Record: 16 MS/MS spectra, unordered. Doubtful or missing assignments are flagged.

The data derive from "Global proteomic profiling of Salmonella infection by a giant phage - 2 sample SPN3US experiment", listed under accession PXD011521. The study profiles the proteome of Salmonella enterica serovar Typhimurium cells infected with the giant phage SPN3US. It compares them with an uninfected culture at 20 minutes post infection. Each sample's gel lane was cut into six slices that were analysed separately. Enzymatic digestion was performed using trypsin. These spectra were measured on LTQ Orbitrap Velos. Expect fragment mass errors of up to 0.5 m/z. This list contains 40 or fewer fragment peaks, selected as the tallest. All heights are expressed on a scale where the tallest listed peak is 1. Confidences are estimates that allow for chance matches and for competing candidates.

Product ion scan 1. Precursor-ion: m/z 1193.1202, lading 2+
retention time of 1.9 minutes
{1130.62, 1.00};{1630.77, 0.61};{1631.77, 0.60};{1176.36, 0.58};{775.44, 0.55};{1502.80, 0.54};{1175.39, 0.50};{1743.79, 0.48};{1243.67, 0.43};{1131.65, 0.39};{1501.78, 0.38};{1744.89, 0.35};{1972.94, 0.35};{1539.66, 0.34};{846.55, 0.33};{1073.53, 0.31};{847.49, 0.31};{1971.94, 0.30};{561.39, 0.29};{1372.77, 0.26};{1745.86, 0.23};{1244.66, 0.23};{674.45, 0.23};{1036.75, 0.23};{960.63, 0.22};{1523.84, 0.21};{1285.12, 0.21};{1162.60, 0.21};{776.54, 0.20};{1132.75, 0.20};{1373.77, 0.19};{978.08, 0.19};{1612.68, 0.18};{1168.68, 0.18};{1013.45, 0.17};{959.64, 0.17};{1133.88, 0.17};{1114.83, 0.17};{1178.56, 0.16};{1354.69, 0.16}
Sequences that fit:
* ANEVDLLEEELGNLATLTDVVK (confidence 99%)
Modified residues: none
Theoretical neutral mass: 2384.2323 Da
Explained intensity: 66%
Cleavages seen: 13 of 21
Peaks accounted for: 561.39 y5, 674.45 y6, 775.44 y7, 776.54 y7 13C, 846.55 y8, 959.64 y9, 1013.45 b9, 1073.53 y10, 1130.62 y11, 1131.65 y11 13C, 1243.67 y12, 1244.66 y12 13C, 1354.69 y13-H2O, 1372.77 y13, 1373.77 y13 13C, 1501.78 y14, 1539.66 b14, 1612.68 y15-H2O, 1630.77 y15, 1631.77 y15 13C, 1743.79 y16, 1744.89 y16 13C, 1971.94 y18, 1972.94 y18 13C

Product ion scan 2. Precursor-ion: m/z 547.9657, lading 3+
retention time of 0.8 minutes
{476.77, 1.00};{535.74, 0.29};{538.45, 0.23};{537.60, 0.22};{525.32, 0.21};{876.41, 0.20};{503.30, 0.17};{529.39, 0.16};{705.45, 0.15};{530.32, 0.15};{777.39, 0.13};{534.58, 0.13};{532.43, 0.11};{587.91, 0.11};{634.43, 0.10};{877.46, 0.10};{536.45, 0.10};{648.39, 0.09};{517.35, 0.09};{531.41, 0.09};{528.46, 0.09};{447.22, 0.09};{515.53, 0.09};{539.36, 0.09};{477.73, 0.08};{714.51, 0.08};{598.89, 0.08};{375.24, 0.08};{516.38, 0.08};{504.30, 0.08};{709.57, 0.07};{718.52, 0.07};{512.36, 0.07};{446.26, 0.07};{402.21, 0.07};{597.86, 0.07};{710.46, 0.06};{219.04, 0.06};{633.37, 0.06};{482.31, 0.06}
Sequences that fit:
* LTGSAIPAGAGTQAASLR (confidence 90%)
Modified residues: none
Theoretical neutral mass: 1640.8846 Da
Explained intensity: 16%
Cleavages seen: 4 of 17
Peaks accounted for: 375.24 y3, 446.26 y4, 517.35 y5, 525.32 b6-H2O, 597.86 y13-H2O++, 598.89 b14++, 633.37 y14-H2O++, 634.43 b15++, 714.51 y16++

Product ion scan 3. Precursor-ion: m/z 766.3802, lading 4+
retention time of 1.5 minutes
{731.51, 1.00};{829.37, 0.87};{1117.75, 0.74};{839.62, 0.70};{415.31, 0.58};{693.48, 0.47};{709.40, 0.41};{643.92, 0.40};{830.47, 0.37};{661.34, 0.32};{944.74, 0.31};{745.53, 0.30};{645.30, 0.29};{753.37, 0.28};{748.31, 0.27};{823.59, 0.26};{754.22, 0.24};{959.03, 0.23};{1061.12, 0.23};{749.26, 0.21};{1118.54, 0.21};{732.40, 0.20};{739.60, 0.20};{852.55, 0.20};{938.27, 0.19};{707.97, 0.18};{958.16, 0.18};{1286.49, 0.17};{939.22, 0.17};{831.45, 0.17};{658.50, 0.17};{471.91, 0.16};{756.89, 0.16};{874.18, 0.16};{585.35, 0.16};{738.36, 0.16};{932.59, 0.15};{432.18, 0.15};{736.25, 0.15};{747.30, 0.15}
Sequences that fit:
* LPSSFLPDEDQGVFLTM[Oxidation]VQLPAGATQER (confidence 90%)
Modified residues: oxidation on M17
Theoretical neutral mass: 3061.5067 Da
Explained intensity: 55%
Cleavages seen: 10 of 27
Peaks accounted for: 415.31 y8++, 432.18 y3, 471.91 y9++, 585.35 y11++, 643.92 b12++, 645.30 b6, 661.34 y6, 693.48 b13++, 709.40 y13++, 756.89 y14-H2O++, 823.59 b15++, 829.37 y8, 830.47 y8 13C, 839.62 y15++, 874.18 b16++, 1061.12 b19++, 1117.75 b20++, 1286.49 b12

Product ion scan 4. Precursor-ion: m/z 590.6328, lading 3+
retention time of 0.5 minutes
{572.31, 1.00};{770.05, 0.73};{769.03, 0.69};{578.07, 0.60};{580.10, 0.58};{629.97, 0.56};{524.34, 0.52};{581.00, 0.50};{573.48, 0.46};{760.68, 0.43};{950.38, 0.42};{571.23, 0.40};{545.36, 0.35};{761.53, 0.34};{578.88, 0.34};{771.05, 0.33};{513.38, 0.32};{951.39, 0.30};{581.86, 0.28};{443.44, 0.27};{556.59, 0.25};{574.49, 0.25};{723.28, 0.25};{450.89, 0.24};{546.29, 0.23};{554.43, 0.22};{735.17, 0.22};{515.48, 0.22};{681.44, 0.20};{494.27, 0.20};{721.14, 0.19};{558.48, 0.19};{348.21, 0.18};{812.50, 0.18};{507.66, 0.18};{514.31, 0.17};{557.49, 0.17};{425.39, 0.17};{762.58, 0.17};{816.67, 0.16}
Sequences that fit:
* MPLYEHIAELNGTPGK (confidence 55%)
Peaks accounted for: 735.17 b13++, 812.50 b15++

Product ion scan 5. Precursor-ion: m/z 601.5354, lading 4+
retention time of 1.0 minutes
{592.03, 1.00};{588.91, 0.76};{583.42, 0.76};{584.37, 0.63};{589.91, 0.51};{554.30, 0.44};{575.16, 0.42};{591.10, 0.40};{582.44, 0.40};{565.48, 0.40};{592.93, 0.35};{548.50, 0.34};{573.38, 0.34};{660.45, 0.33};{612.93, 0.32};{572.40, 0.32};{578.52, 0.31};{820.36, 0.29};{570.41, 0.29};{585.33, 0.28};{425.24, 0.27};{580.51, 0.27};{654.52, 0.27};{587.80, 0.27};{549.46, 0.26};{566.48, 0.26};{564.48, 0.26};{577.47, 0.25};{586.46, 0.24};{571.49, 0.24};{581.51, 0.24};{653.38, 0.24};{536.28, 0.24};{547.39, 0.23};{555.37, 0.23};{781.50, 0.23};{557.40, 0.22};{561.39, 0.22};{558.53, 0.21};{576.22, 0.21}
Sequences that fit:
* KATIESAGSSDFLEGEQVEYSR (confidence 60%)
Peaks accounted for: 425.24 y3, 536.28 y4-H2O, 554.30 y4, 653.38 y5, 654.52 b13++, 781.50 y6

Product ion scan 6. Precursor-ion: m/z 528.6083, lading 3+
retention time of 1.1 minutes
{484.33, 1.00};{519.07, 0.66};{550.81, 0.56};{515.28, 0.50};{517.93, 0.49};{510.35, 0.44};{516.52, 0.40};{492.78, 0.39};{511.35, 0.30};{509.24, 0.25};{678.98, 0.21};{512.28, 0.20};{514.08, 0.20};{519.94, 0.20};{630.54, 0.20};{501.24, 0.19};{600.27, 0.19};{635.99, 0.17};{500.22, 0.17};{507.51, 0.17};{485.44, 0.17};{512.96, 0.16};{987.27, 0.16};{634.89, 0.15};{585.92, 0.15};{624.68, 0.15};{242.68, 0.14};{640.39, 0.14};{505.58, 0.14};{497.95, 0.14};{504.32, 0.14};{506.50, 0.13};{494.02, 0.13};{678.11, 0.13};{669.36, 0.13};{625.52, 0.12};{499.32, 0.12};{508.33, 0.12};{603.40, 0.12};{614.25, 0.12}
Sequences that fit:
* EGVAGWSGENLPLVR (confidence 90%)
Modified residues: none
Theoretical neutral mass: 1582.8104 Da
Explained intensity: 30%
Cleavages seen: 5 of 14
Peaks accounted for: 242.68 y4++, 484.33 y4, 485.44 y4 13C, 492.78 y9++, 550.81 b11++, 585.92 y10++, 600.27 b6, 614.25 y11++, 987.27 b10

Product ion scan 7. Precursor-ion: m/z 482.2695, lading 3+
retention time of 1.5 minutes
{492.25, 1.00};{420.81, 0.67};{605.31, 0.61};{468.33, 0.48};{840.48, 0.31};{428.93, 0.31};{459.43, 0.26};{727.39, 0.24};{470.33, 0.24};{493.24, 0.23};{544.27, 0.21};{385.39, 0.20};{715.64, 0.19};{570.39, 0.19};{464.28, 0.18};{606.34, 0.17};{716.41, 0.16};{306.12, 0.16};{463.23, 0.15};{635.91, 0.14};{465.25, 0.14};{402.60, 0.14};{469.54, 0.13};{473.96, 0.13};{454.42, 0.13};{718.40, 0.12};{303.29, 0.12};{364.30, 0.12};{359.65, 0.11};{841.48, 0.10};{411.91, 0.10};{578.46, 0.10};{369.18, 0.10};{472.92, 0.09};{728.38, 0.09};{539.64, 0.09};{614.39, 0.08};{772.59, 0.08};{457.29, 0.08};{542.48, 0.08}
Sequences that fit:
* TSTPGLGLLLWMR (confidence 99%)
Modified residues: none
Theoretical neutral mass: 1443.7908 Da
Explained intensity: 62%
Cleavages seen: 7 of 12
Peaks accounted for: 303.29 y4++, 306.12 y2, 364.30 b8++, 369.18 b4-H2O, 411.91 b9-H2O++, 420.81 b9++, 468.33 b10-H2O++, 492.25 y3, 493.24 y3 13C, 570.39 b11++, 578.46 y10++, 605.31 y4, 606.34 y4 13C, 614.39 b7, 635.91 b12++, 718.40 y5, 727.39 b8, 728.38 b8 13C, 840.48 b9, 841.48 b9 13C

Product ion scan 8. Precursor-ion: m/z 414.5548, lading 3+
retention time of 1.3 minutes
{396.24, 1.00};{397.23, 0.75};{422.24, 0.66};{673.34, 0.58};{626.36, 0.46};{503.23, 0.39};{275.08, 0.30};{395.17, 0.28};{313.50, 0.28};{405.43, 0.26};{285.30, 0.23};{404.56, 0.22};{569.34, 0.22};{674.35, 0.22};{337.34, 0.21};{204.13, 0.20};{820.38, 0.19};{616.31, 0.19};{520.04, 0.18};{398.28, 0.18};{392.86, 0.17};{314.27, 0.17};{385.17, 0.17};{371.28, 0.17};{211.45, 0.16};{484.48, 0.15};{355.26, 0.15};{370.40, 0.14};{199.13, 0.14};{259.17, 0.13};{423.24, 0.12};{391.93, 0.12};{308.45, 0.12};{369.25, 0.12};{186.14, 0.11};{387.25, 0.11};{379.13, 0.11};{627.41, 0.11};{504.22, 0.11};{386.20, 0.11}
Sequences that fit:
* LPEYLGFFAGK (confidence 99%)
Modified residues: none
Theoretical neutral mass: 1240.6492 Da
Explained intensity: 49%
Cleavages seen: 6 of 10
Peaks accounted for: 186.14 y2-H2O, 204.13 y2, 275.08 y3, 285.30 y5++, 337.34 b6++, 370.40 y7++, 422.24 y4, 423.24 y4 13C, 484.48 b8++, 503.23 b4, 504.22 b4 13C, 520.04 b9++, 569.34 y5, 616.31 b5, 626.36 y6, 627.41 y6 13C, 673.34 b6, 674.35 b6 13C, 820.38 b7

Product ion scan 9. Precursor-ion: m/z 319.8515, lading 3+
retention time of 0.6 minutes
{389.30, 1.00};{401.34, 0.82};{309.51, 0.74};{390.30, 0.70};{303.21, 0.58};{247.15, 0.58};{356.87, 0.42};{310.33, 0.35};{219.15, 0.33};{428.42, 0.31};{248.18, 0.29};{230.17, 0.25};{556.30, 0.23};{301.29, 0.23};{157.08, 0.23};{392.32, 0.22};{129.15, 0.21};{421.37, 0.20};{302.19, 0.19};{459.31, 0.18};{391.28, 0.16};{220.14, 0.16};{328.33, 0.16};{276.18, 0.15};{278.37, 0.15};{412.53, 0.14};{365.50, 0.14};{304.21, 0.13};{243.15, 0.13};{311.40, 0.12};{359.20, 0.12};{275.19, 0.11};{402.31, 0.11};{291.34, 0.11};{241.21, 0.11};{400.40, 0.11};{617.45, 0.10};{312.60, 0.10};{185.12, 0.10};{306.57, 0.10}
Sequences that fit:
* GVALSAGVQR (confidence 99%)
Modified residues: none
Theoretical neutral mass: 956.5403 Da
Explained intensity: 40%
Cleavages seen: 6 of 9
Peaks accounted for: 129.15 a2, 157.08 b2, 230.17 y4++, 241.21 b6-H2O++, 303.21 y2, 309.51 y6++, 328.33 b8++, 392.32 b9++ or y8-H2O++, 401.34 y8++, 402.31 y3, 428.42 b5, 459.31 y4, 556.30 b7, 617.45 y6

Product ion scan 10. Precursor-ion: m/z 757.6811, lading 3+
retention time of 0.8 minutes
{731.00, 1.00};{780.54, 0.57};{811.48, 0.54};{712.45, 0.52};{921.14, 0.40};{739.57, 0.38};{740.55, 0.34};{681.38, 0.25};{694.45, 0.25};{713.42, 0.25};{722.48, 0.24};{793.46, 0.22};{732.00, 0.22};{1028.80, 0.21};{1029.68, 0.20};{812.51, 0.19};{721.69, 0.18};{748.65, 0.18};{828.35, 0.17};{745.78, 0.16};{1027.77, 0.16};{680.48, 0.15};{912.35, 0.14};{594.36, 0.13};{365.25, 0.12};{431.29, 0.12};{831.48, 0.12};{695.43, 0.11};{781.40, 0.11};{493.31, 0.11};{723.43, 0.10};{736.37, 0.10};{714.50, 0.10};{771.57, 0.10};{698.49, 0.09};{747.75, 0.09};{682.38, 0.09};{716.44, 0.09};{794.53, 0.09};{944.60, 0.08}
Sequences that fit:
* LTDTPAIVTTDADEM[Oxidation]STQM[Oxidation]AK (confidence 99%)
Modified residues: oxidation on M15 and oxidation on M19
Theoretical neutral mass: 2270.0294 Da
Explained intensity: 64%
Cleavages seen: 10 of 20
Peaks accounted for: 365.25 y3, 431.29 b4, 493.31 y4, 594.36 y5, 680.48 y12++, 681.38 y6, 682.38 y6 13C, 694.45 b7-H2O, 695.43 b7-H2O 13C, 712.45 b7, 713.42 b7 13C, 731.00 y13++, 771.57 y14-H2O++, 780.54 y14++, 793.46 b8-H2O, 794.53 b8-H2O 13C, 811.48 b8, 812.51 b8 13C, 828.35 y7, 921.14 y17++, 1027.77 b19++

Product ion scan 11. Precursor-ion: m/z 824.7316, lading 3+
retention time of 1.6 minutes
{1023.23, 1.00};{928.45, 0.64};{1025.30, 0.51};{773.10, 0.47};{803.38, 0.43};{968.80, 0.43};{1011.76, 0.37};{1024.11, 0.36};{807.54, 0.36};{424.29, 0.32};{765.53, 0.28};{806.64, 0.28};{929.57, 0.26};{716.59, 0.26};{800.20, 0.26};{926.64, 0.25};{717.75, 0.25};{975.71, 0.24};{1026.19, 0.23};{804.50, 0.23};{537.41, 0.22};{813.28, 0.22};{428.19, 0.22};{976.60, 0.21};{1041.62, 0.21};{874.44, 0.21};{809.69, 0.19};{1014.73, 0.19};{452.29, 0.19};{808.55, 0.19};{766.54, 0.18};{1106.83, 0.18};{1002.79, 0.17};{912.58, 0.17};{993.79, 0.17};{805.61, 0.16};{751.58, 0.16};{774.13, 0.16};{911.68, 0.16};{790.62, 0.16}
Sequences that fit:
* ADQLPDYATDVNQLYDILYNK (confidence 90%)
Modified residues: none
Theoretical neutral mass: 2471.1856 Da
Explained intensity: 57%
Cleavages seen: 9 of 20
Peaks accounted for: 424.29 y3, 428.19 b4, 537.41 y4, 716.59 b13++, 765.53 y6, 766.54 y6 13C, 773.10 b14++, 800.20 y13++, 803.38 b7, 804.50 b7 13C, 874.44 b8, 928.45 y7, 929.57 y7 13C, 968.80 b17++, 1023.23 y17++, 1025.30 b18++, 1041.62 y8, 1106.83 b19++

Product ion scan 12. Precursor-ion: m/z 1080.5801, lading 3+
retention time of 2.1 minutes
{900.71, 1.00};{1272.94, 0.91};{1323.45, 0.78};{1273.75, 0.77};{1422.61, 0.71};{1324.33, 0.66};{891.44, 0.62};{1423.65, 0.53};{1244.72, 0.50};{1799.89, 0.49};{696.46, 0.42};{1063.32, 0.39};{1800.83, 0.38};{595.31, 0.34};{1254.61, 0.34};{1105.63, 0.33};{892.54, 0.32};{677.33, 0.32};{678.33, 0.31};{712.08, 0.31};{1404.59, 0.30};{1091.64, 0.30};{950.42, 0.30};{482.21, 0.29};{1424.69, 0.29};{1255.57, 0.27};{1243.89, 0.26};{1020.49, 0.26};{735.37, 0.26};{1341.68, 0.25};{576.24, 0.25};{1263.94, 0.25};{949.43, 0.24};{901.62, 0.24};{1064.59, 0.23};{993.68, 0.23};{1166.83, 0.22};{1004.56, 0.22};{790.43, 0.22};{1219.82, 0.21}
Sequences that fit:
* TASMILALAGWQVNEITAPASEVIQITVQGK (confidence 60%)
Peaks accounted for: 891.44 b17-H2O++, 900.71 b17++, 949.43 y18++, 1020.49 b20++, 1063.32 y20++, 1243.89 b12, 1272.94 y12, 1273.75 y12 13C, 1799.89 b17, 1800.83 b17 13C

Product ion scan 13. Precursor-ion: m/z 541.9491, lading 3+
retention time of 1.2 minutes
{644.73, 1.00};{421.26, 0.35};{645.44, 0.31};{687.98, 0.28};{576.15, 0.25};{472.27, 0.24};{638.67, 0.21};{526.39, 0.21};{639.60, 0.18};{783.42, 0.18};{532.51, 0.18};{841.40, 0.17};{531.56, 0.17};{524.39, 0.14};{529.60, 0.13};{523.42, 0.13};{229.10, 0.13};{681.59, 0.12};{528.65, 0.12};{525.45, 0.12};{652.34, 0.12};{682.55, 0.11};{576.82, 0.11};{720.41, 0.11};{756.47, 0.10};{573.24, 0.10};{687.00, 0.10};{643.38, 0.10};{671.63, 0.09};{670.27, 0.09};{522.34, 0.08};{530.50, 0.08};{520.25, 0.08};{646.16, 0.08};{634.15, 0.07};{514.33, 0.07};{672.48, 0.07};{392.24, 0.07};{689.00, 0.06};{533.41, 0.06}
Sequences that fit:
* ALMSAVPIPDPDLER (confidence 90%)
Modified residues: none
Theoretical neutral mass: 1622.8338 Da
Explained intensity: 29%
Cleavages seen: 6 of 14
Peaks accounted for: 392.24 b8++, 421.26 y7++, 514.33 y4-H2O, 526.39 y9++, 532.51 y4, 533.41 y4 13C, 573.24 b6, 576.15 y10++, 670.27 b7, 720.41 y13++, 783.42 b8, 841.40 y7

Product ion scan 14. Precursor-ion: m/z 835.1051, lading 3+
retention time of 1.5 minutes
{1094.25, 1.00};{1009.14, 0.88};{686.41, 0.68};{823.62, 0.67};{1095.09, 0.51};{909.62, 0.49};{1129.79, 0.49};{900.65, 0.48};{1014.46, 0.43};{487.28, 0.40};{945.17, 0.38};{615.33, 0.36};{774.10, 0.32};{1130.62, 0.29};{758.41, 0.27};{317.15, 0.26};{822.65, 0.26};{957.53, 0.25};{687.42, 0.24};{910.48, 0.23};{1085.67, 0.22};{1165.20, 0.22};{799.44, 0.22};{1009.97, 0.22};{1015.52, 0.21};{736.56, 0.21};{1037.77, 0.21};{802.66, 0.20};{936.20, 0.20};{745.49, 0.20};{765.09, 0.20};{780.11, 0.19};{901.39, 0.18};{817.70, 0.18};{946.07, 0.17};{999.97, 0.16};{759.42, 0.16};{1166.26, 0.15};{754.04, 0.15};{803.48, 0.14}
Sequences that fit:
* QPHGPYYLLGYSLGGTLAQGIAAR (confidence 90%)
Modified residues: none
Theoretical neutral mass: 2502.3019 Da
Explained intensity: 69%
Cleavages seen: 11 of 23
Peaks accounted for: 317.15 y3, 487.28 y5, 615.33 y6, 686.41 y7, 687.42 y7 13C, 736.56 b13-H2O++, 745.49 b13++, 765.09 b14-H2O++, 774.10 b14++, 799.44 y8, 802.66 b15++, 900.65 y9, 909.62 b17++, 936.20 b18-H2O++, 945.17 b18++, 957.53 y10, 999.97 b19-H2O++, 1009.14 b19++, 1014.46 y11, 1015.52 y11 13C, 1037.77 b20++, 1094.25 b21++, 1129.79 b22++, 1165.20 b23++

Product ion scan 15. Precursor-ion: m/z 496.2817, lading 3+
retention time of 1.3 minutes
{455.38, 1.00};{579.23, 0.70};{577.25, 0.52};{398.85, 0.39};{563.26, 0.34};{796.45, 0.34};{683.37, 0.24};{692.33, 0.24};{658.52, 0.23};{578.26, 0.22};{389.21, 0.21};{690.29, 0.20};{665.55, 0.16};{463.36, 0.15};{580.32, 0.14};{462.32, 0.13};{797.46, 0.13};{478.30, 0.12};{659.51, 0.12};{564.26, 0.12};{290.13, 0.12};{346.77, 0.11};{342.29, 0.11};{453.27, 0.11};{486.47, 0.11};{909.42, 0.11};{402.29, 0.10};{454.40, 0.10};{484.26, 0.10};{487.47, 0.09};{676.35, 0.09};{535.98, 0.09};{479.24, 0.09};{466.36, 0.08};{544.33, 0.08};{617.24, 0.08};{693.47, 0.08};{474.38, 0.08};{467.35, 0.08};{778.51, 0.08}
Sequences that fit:
* [Gln->pyro-Glu]-QHNITLLPADLIR (confidence 40%)
* IQNKAQLKAGMQR with an M+1 precursor (confidence 15%)
Peaks accounted for for the leading candidate: 402.29 b7++, 486.47 b9++, 563.26 y10++, 577.25 b5, 578.26 b5 13C, 690.29 b6

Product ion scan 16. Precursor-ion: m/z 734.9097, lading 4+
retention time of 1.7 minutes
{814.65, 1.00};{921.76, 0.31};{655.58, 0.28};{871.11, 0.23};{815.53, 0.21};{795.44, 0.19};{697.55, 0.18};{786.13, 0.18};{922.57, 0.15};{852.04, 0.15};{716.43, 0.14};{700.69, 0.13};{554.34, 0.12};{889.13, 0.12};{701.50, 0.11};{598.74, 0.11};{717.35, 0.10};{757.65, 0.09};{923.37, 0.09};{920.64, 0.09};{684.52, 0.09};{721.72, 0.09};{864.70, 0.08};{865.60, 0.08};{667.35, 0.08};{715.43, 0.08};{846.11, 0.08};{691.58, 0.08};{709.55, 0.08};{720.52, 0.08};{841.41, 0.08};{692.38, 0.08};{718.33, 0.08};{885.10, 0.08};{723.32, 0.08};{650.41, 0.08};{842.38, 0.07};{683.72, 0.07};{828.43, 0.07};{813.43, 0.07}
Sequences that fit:
* GNLVAVISNGTAVLGLGNIGALAGKPVM[Oxidation]EGK (confidence 90%)
Modified residues: oxidation on M28
Theoretical neutral mass: 2935.6165 Da
Explained intensity: 33%
Cleavages seen: 6 of 30
Peaks accounted for: 554.34 b6, 650.41 b7-NH3, 667.35 b7, 720.52 y15-H2O++, 786.13 y16++, 814.65 y17++, 871.11 y18++, 920.64 y19++